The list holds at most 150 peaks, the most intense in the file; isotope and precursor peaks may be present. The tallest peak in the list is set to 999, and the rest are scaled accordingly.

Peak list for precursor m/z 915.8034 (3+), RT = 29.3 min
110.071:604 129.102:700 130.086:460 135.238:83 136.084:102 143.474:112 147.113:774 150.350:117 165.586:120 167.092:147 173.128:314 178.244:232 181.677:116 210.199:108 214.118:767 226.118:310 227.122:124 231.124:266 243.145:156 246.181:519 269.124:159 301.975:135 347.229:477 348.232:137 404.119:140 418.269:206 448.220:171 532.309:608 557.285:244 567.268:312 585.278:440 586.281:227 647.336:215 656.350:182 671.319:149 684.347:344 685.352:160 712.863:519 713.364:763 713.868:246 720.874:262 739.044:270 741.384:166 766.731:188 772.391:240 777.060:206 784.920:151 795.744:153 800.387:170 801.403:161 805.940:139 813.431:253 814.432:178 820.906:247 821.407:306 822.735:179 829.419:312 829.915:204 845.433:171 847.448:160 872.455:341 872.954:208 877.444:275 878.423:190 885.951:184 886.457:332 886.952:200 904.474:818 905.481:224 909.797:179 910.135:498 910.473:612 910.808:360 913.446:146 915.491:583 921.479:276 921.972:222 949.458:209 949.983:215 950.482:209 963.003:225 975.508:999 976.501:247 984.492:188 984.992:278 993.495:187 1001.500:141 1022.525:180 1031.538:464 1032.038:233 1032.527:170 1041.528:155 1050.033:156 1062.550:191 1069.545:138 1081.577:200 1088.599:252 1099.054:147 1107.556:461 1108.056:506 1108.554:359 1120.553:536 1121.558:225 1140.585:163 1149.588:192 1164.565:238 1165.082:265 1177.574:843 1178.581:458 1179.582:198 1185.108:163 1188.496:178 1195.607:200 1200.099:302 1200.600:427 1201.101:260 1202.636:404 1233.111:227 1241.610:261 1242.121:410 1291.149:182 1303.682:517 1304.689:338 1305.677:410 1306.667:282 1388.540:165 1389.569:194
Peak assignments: 147.113 y1 +K | 246.181 y2 +V | 347.229 y3 +T | 418.269 y4 +A | 532.309 y5 +N | 647.336 y6 +D | 847.448 y8 +SI | 904.474 y9 +G | 975.508 y10 +A | 1088.599 y11 +L | 1202.636 y12 +N | 1303.682 y13 +T | 720.874 y14++ +H | 784.920 y15++ +K | 1031.538 y19++ | 1149.588 y21++ +HV | 795.744 y22+++ +S | 214.118 b2 +VN | 448.220 b4 +FS | 585.278 b5 +H | 684.347 b6 +V | 878.423 b7 +H(+57.02) | 949.458 b8 +A | 1062.550 b9 +I | 1177.574 b10 +D | 1305.677 b11 +K | 772.391 b13++ +HT | 829.419 b14++ +N | 885.951 b15++ +L | 921.479 b16++ +A | 949.983 b17++ +G | 993.495 b18++ +S | 1050.033 b19++ +I | 1107.556 b20++ +D | 1164.565 b21++ +N | 1200.099 b22++ +A | 129.102 y1-H2O | 130.086 y1-NH3 | 886.457 y9-H2O | 1022.525 y19-H2O++ | 1140.585 y21-H2O++ | 567.268 b5-H2O | 712.863 b12-H2O++ | 713.364 b12-NH3++ | 820.906 b14-NH3++ | 877.444 b15-NH3++ | 984.492 b18-H2O++ | 984.992 b18-NH3++ | 1041.528 b19-NH3++ | 1099.054 b20-NH3++ | 1241.610 b23-H2O++ | 1291.149 b24-H2O++ | 557.285 a5 | 656.350 a6 | 909.797 p-H2O+++ | 910.135 p-NH3+++ | 110.071 immonium H | 348.232 y3 iso1 | 586.281 b5 iso1 | 685.352 b6 iso1 | 713.868 b12-NH3++ iso1 | 821.407 b14-NH3++ iso1 | 829.915 b14++ iso1 | 905.481 y9 iso1 | 910.473 p-NH3+++ iso1 | 910.808 p-NH3+++ iso2 | 950.482 b17++ iso1 | 1032.038 y19++ iso1 | 1108.056 b20++ iso1 | 1108.554 b20++ iso2 | 1178.581 b10 iso1 | 1179.582 b10 iso2 | 1200.600 b22++ iso1 | 1201.101 b22++ iso2 | 1242.121 b23-H2O++ iso1 | 1304.689 y13 iso1
What it could be:
  VNFSHVH(+57.02)AIDKHTNLAGSIDNATVK [60%]
  VNFSHVHAIDK(+57.02)HTNLAGSIDNATVK [5%]
The site of the modification is ambiguous.
Precursor neutral mass: 2744.388 Da

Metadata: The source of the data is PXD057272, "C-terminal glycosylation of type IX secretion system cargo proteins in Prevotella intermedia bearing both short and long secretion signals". The specimen is from Prevotella intermedia ATCC 25611 = DSM 20706. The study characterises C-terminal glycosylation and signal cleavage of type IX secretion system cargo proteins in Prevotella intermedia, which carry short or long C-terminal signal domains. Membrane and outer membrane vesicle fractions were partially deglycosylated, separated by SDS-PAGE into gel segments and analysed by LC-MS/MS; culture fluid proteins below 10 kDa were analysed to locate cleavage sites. The proteins had been digested by trypsin. These spectra were measured on Orbitrap Fusion Lumos.